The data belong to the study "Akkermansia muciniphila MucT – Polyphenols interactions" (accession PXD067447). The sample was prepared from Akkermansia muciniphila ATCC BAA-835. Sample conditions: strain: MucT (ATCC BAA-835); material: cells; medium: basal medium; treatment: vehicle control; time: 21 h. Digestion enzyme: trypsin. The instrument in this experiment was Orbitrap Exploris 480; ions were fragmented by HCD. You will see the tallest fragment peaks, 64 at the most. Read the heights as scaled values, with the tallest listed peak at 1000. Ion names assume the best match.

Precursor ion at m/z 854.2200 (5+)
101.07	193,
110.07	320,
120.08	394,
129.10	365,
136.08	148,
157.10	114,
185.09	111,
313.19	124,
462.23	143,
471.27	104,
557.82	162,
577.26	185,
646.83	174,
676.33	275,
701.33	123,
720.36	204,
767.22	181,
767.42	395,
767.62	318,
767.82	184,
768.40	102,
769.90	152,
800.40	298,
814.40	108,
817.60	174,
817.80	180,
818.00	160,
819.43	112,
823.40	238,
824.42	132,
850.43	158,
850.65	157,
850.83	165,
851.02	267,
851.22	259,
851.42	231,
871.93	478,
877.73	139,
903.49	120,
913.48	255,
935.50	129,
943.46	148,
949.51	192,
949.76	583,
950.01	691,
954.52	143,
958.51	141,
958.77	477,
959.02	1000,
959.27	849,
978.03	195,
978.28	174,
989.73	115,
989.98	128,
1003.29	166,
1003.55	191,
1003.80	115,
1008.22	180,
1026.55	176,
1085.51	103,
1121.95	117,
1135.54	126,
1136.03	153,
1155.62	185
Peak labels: y4 (462.23), y5 (577.26), y6 (676.33), y7 (823.40), y15(2+) (871.93), b2 (185.09), b3 (313.19), b3(2+) (157.10), b10 (1026.55), b12(2+) (646.83), b13(2+) (720.36), b14(2+) (769.90), b15(2+) (819.43), y14-18(2+) (814.40), imm Q (101.07), imm H (110.07), imm F (120.08)
Leading candidate: SPKTEVIDGVEHFVVSCGITSDSHPFFTGKNQFVDTEGR
Confidence: 90%
Molecular formula: C188H284N50O62S
Monoisotopic mass: 4266.0328 Da
Source protein: 50S ribosomal protein L31 (Amuc_1430, B2UKX9)